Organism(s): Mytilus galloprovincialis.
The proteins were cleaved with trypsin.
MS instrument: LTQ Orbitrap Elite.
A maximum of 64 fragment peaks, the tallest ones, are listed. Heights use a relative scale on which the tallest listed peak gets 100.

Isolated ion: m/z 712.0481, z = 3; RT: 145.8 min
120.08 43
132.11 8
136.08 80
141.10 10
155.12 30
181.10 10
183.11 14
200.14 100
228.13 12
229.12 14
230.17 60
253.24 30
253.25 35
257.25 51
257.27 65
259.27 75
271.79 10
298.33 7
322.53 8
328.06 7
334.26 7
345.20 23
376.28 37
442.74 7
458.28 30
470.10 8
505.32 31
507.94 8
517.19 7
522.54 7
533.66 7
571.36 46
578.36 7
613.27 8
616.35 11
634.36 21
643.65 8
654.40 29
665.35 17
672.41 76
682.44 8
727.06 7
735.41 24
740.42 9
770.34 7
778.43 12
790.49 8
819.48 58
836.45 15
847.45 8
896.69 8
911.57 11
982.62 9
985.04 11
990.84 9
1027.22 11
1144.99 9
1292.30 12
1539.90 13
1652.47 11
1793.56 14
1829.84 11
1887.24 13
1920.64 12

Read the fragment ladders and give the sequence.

Precursor m/z = 712.0481, charge = 3+, neutral mass = 2133.122 Da.

Series: y; read from: C-terminus; start: water plus a proton (19.018):
y1 376.28: +357.26 = K(+229.16)
y2 505.32: +129.04 = E
y3 634.36: +129.04 = E
y4 735.41: +101.05 = T
y5 836.45: +101.04 = T
From: last y ion; to: whole peptide (MH+); difference: 1297.68 = an unread stretch

With a proton (1.007) as the starting point, the b ladder from the N-terminus reads:
b1 345.20: +344.19 = D with the terminal +229.16
b2 458.28: +113.08 = L/I
b3 571.36: +113.08 = L/I
b4 672.41: +101.05 = T
b5 819.48: +147.07 = F

b 819.48 plus y 836.45 differs from the neutral mass plus two protons by 479.21 = an unread stretch

What the steps support is (+229.16)-DLLTF[gap 479.21]TTEEK(+229.16); they leave the rest open. Each L may be isoleucine.

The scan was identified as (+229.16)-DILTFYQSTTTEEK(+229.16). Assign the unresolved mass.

- YQST: calculated 479.202, observed 479.21
Calculated mass 2133.125 Da; observed 2133.122 Da.

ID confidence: secure, 99%
Marked peaks: 120.08 imm(F), 136.08 imm(Y), 230.17 intact tag, 345.20 b1+, 376.28 y1+, 458.28 b2+, 505.32 y2+, 571.36 b3+, 616.35 y3-H2O+, 634.36 y3+, 654.40 b4-H2O+, 672.41 b4+, 735.41 y4+, 819.48 b5+, 836.45 y5+